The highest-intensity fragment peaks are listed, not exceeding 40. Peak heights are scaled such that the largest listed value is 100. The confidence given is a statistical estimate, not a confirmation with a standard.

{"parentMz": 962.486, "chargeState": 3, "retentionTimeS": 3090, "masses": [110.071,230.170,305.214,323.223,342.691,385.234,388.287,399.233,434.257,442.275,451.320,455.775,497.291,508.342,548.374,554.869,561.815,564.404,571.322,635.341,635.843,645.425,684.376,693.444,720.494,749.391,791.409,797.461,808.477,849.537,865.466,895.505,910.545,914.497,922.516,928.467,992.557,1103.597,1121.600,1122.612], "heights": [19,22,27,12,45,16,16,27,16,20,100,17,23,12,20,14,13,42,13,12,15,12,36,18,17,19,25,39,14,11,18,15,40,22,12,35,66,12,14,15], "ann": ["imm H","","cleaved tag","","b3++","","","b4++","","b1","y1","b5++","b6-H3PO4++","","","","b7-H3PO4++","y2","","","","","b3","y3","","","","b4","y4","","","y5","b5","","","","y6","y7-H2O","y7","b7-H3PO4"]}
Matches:
1. [TMTpro]-HNQIIT[Phospho]EETGSAVEPSDEIK[TMTpro] - moderate
2. [TMTpro]-HNQIITEETGS[Phospho]AVEPSDEIK[TMTpro] - very weak
3. [TMTpro]-HNQIITEET[Phospho]GSAVEPSDEIK[TMTpro] - very weak
Too few site-determining ions to place the modification firmly.
Taxon: Homo sapiens

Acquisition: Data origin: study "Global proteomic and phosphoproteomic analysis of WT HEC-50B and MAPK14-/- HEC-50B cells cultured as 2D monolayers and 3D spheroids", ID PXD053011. The sample is from Homo sapiens. Enzymatic digestion was performed using trypsin. Fragment spectra were generated by HCD and measured on Orbitrap Exploris 480.